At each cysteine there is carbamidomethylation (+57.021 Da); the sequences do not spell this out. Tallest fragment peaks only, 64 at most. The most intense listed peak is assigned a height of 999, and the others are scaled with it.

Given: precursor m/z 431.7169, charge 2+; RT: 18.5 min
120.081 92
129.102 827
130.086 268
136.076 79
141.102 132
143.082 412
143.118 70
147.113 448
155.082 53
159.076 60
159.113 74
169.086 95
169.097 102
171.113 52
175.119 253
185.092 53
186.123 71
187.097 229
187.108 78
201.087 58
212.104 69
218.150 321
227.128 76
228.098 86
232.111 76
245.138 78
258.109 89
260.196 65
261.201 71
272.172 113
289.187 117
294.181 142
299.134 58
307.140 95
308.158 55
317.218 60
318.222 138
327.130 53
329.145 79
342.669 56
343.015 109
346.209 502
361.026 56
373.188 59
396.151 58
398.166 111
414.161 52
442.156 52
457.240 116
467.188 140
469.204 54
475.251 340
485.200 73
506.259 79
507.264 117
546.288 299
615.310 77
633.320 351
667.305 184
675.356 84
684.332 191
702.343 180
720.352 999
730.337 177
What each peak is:
- y(1) +K, 147.113
- y(2) +A, 218.150
- y(3) +A, 289.187
- y(4) +G, 346.209
- y(5) +E, 475.251
- y(6) +A, 546.288
- y(7) +S, 633.320
- y(8) +S, 720.352
- b(1) +(carb)-V, 143.082
- y(1)-H2O, 129.102
- y(1)-NH3, 130.086
- y(5)-H2O, 457.240
- y(7)-H2O, 615.310
- y(7)-H2O++, 308.158
- y(8)-H2O, 702.343
- b(2)-H2O, 212.104
- b(3)-H2O, 299.134
- int. SA, 159.076
- int. AE, 201.087
- int. AEG, 258.109
- int. AEGA, 329.145
Proposed peptide: (carb)-VSSAEGAAK
Assignment confidence: 99%
Lower-ranked matches: none found
PTMs: carbamylation on the N-terminus
Elemental formula: C34H59N11O15
Monoisotopic mass: 861.4192 Da
Share of listed intensity explained: 58%
Bond coverage: 8 of 8
Taxon: Homo sapiens
Measured neutral mass: 861.419 Da
Residues whose order the peaks leave open: none

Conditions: The specimen is from Homo sapiens. Sample details: clinical group: histologically normal; time: adult; material: CD4+ T cells; extract: basic reversed-phase peptide fractionation; method: basic reversed-phase fractionation, LTQ Orbitrap Elite; fraction: 01. Proteolytic enzyme: trypsin. How were the ions fragmented? By HCD.